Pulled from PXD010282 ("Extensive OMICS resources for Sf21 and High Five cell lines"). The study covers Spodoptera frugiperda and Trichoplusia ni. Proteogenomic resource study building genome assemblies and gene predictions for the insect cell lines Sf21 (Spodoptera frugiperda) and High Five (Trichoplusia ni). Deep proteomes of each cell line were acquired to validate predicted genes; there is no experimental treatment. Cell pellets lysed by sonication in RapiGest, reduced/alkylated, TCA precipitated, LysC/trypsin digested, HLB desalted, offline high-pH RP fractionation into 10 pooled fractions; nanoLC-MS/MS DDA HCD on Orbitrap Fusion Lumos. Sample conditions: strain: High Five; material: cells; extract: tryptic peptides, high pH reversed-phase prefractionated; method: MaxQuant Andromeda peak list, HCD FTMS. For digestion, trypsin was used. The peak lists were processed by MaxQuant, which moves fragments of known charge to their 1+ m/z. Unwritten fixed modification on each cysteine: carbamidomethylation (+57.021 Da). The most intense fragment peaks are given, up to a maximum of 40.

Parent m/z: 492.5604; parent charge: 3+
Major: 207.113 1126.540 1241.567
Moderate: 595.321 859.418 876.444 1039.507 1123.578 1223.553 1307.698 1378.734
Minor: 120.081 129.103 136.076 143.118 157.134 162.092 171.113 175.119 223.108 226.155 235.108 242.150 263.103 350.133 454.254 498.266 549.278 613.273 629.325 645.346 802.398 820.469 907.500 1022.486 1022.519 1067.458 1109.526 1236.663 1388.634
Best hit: SFN[+0.9840]SYGGGRPYNR
How sure: firm
Could also be: none
Modifications: deamidation on N3
Chemical formula: C64H90N20O21
Monoisotopic mass: 1474.6589 Da
Mass error: +0.3 ppm
Explained intensity: 72%
Cleavages seen: 7 of 12
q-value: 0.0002
Observed mass: 1474.659 Da
Order not fixed by the main ion series: G6-R9, P10-N12
Assignments: 175.119 y1 | 549.278 y4 | 876.444 y8 | 1039.507 y9 | 1126.540 y10 | 1241.567 y11 | 1388.634 y12 | 235.108 b2 | 350.133 b3 | 802.398 y7-NH3 | 859.418 y8-NH3 | 1022.486 y9-NH3 | 1223.553 y11-H2O | 207.113 a2 | 263.103 int FN[+0.9840] | 120.081 imm F | 136.076 imm Y